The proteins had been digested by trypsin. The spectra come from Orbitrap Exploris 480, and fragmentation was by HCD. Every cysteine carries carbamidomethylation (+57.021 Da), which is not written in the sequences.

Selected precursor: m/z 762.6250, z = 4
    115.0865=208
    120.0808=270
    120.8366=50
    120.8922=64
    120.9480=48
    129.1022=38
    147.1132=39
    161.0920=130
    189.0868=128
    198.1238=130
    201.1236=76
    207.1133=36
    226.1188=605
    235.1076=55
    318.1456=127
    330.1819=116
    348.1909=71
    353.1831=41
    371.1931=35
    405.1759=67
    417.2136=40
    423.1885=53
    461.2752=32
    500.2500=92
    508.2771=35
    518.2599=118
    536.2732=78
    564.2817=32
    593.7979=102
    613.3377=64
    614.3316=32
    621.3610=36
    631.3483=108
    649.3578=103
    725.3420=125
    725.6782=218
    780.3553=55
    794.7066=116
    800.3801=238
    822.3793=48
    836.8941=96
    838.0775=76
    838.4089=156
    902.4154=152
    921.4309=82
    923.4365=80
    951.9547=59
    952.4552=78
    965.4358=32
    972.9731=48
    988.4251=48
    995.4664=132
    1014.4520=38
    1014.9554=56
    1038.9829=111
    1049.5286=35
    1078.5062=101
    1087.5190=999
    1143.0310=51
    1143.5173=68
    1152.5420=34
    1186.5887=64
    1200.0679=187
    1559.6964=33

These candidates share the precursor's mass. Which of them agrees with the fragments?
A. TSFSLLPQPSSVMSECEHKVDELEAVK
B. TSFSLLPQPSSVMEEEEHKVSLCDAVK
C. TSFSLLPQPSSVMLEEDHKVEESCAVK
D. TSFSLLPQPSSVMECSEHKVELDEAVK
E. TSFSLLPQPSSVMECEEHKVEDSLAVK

Option: C; peptide: TSFSLLPQPSSVMLEEDHKVEESCAVK. Counting the matched b and y ions gives 15 for A, 17 for B, 22 for C, 15 for D and 15 for E.

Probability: 99%
Interpreted peaks:
1087.5190 y19++
226.1188 int(PQ)
120.0808 immonium F
800.3801 y21+++
725.6782 y19+++ isotope
1200.0679 y21++
838.4089 y22+++ isotope
902.4154 y15++
995.4664 y17++
198.1238 int(PQ-CO)
161.0920 a2+
189.0868 b2+
318.1456 b3-H2O+
725.3420 y19+++
518.2599 b5-H2O+
330.1819 int(FSL-H2O)
1038.9829 y18++
631.3483 b6-H2O+
649.3578 b6+
593.7979 y10++
1078.5062 y19-H2O++
836.8941 y14++
921.4309 y8+
952.4552 y16++ isotope
536.2732 b5+
838.0775 y22+++
201.1236 int(SL)
348.1909 int(FSL)
405.1759 b4-H2O+
1186.5887 y10+
951.9547 y16++
235.1076 int(SF)
780.3553 y13++
423.1885 b4+
1143.0310 y20-NH3++
147.1132 y1+
129.1022 y1-H2O+
207.1133 int(SF-CO)
621.3610 a6+
371.1931 int(PSSV)
1049.5286 y9+
508.2771 a5+
1559.6964 y13+
461.2752 int(FSLL)
564.2817 y5+